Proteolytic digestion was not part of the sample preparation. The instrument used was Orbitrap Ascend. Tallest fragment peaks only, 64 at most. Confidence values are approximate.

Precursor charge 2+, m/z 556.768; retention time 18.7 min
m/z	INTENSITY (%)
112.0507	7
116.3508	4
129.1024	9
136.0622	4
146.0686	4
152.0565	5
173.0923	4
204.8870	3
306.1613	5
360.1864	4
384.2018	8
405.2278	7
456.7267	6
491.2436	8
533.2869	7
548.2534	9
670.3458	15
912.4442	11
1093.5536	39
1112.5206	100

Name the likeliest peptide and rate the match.
AENQHQVRM
Estimated probability: 99%

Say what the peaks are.
- a2, 173.0923
- y2, 306.1613
- y3, 405.2278
- y7^2, 456.7267
- y4, 533.2869
- p-NH3^2, 548.2534
- y5, 670.3458
- y7, 912.4442
- p, 1112.5206

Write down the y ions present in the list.
y2, y3, y4, y5 and y7.